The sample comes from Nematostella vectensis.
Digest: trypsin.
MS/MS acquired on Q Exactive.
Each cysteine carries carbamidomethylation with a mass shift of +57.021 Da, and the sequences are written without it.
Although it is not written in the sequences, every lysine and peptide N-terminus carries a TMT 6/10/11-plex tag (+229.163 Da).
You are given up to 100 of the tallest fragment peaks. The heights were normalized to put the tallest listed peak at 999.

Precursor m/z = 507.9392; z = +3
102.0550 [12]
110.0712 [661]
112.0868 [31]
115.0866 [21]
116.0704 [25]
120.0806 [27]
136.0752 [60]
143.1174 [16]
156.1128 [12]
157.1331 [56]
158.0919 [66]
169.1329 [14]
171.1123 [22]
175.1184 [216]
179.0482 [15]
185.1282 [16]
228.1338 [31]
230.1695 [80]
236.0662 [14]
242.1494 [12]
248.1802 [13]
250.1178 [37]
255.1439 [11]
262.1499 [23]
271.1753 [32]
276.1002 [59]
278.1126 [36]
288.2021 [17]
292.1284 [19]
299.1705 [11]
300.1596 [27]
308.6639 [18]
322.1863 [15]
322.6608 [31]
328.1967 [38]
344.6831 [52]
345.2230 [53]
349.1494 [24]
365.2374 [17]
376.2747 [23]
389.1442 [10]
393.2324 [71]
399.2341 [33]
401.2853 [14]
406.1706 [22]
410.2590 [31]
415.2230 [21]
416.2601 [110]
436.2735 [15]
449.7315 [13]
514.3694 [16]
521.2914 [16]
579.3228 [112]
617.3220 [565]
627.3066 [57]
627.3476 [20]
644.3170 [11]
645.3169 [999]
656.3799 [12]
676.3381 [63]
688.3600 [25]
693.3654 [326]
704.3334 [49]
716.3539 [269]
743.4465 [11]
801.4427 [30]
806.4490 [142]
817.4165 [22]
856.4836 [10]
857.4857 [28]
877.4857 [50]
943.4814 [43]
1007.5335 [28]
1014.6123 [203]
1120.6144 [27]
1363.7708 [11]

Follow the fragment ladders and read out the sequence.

Precursor m/z 507.9392, charge 3+, neutral mass 1520.796 Da.

Take water plus a proton (19.018) as the start and read the y series from the C-terminus:
y1 175.1184: +156.1006 = R
y2 288.2021: +113.0837 = L/I
y3 345.2230: +57.0209 = G
y4 416.2601: +71.0371 = A
y5 579.3228: +163.0627 = Y
y6 693.3654: +114.0426 = N
y7 806.4490: +113.0836 = L/I
y8 877.4857: +71.0367 = A
Gap between the last y ion and the whole peptide (MH+): 644.32 = a gap that this step does not resolve

The b ions, taken from the N-terminus, build up from a proton (1.007):
b1 393.2324: +392.2251 = Y with the terminal +229.16
b3 645.3169: +252.0845 = a gap that may be D + H (this step gives no order)
b4 716.3539: +71.0370 = A
b6 943.4814: +227.1275 = a gap that may be A + R, or L/I + N, or Q + V (this step gives no order)

Reading, N- to C-terminus: Y{252.0845}ALNYAGLR (unresolved stretches are given as masses). Any L could be I.

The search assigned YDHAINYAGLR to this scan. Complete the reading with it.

The gap of 252.0845 is DH, calculated 252.086.
Calculated mass 1520.794 Da; observed 1520.796 Da.

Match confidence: 0.99
Assignments: immonium H 110.0712, immonium R-NH3 112.0868, immonium Y 136.0752, int GL-CO 143.1174, int AI-CO 157.1331, y1-NH3 158.0919, int GL 171.1123, y1 175.1184, int AI 185.1282, int IN 228.1338, cleaved tag 230.1695, int AGL 242.1494, int NY-CO 250.1178, y2-NH3 271.1753, int NY 278.1126, y2 288.2021, int YAG 292.1284, int AIN 299.1705, int HAI 322.1863, y3-NH3 328.1967, y3 345.2230, int NYA 349.1494, a1 365.2374, b1 393.2324, y4-NH3 399.2341, int NYAG 406.1706, b5²⁺ 415.2230, y4 416.2601, y5 579.3228, a3 617.3220, b3-H2O 627.3066, b3 645.3169, y6-NH3 676.3381, a4 688.3600, y6 693.3654, b4 716.3539, y7 806.4490, y8 877.4857, b6 943.4814